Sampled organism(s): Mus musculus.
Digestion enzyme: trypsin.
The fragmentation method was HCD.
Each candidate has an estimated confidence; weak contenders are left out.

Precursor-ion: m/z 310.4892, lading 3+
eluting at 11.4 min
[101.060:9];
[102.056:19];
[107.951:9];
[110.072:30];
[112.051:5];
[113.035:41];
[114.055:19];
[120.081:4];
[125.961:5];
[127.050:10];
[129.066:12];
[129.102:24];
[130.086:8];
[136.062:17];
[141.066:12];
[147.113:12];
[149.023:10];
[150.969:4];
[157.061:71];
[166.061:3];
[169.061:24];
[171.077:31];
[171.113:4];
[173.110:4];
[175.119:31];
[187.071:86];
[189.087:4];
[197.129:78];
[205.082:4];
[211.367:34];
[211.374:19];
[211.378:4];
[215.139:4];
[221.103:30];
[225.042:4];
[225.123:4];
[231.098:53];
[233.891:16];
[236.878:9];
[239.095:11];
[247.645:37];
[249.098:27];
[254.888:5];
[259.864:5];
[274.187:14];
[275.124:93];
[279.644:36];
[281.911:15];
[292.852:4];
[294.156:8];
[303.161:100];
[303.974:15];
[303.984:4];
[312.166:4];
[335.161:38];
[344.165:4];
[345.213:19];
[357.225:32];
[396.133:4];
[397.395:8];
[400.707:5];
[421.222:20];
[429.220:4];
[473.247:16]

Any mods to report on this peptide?
Yes, as follows: oxidation on M5.

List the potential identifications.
{"ELEHM[Oxidation]VR": "high"}

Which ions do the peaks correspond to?
102.056 = a1, 110.072 = immonium H, 175.119 = y1, 215.139 = a2, 225.123 = b2-H2O, 247.645 = y4-CH4SO²⁺, 274.187 = y2, 279.644 = y4²⁺, 312.166 = y5-CH4SO²⁺, 335.161 = y5-H2O²⁺, 344.165 = y5²⁺, 357.225 = y3-CH4SO, 400.707 = y6²⁺, 421.222 = y3

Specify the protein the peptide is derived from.
D-aminoacyl-tRNA deacylase 1 (Dtd1, Q9DD18), residues 41 to 47.

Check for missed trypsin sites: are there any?
No.

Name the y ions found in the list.
y1, y2, y3, y4, y5 and y6.